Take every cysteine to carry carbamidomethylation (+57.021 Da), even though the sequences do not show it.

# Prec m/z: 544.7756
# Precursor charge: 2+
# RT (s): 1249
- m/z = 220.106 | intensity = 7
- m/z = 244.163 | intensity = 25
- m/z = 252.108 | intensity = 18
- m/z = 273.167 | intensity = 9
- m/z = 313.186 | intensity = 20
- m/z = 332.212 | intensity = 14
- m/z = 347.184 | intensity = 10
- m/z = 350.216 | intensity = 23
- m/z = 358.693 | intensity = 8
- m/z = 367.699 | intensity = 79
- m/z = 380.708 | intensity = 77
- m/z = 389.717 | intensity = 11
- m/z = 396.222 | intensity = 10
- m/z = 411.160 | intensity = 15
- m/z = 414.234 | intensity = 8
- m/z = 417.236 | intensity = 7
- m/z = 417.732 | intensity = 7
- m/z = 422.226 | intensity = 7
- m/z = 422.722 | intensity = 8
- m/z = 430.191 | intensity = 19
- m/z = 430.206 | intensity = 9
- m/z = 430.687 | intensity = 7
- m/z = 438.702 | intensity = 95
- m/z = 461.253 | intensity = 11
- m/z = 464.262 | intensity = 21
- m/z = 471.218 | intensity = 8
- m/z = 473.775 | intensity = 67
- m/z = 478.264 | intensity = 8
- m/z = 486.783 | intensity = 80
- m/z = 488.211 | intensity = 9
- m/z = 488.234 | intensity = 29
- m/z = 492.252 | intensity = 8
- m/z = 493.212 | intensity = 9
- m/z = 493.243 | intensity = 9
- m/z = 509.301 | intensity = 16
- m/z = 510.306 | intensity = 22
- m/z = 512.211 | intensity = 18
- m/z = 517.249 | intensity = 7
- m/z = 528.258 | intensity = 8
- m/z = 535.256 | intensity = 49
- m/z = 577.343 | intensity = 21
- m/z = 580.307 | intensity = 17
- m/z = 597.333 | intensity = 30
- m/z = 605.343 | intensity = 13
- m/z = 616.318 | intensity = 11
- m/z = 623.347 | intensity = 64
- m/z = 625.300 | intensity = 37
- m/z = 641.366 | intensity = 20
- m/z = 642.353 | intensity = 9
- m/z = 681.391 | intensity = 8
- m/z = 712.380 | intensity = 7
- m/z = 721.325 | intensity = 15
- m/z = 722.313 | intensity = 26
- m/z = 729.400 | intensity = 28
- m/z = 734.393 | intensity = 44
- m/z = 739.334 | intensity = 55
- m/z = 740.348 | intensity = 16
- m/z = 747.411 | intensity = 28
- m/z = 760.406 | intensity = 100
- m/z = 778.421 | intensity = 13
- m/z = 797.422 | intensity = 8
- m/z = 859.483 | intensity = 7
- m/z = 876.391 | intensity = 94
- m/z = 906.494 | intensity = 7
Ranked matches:
  LVHNLTS(+79.97)PK 95%
Modified residues: phosphorylation on S7
Elemental formula: C45H78N13O16P
Matched intensity: 39%
Bonds covered: 7 of 8
Organism: Homo sapiens
Neutral mass: 1087.537 Da
Order not fixed by the main ion series: P8-K9
Peak labels:
mz,ion
244.163,y2
313.186,y3-H3PO4
332.212,b3-H2O
350.216,b3
389.717,y7-H3PO4^2+
411.160,y3
414.234,y4-H3PO4
430.191,y7-NH3^2+
438.702,y7^2+
464.262,b4
488.234,y8^2+
512.211,y4
577.343,b5
625.300,y5
641.366,y6-H3PO4
721.325,y6-H2O
722.313,y6-NH3
739.334,y6
747.411,b7-H3PO4
778.421,y7-H3PO4
876.391,y7

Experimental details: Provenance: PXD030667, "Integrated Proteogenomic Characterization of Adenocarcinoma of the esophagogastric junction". Sample organism: Homo sapiens. Digested with trypsin. Run on autoflex.